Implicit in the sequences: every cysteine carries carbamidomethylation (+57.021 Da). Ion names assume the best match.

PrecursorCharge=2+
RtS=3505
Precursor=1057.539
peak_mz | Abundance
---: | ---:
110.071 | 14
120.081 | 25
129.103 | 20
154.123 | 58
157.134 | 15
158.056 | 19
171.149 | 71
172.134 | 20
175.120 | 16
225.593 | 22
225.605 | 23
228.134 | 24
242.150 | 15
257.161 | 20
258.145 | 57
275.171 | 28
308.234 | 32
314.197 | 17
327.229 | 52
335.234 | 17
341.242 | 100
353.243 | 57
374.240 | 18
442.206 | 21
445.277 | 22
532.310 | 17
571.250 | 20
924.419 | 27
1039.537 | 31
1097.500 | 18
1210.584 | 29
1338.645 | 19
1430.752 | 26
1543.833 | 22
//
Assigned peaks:
258.145 y2-NH3
1210.584 b10
275.171 y2
1430.752 y12
120.081 imm. F
1543.833 y13
445.277 y4
442.206 b4
257.161 y2-H2O
571.250 b5
129.103 y1-H2O
1338.645 b11
158.056 b1
374.240 y3
1097.500 b9
532.310 y5
110.071 imm. H
Best candidate: (+43.01)-NGQVELHEFLQLMSAVQK
ID confidence: 0.75
Neutral mass: 2113.063 Da

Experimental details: Sample: Mus musculus. Sample details: strain: NIH3T3; material: cell lysate; extract: biotinylated 20(S)-hydroxycholesterol probe pulldown. Peptides were produced with trypsin as the protease. Peptides were fragmented with HCD.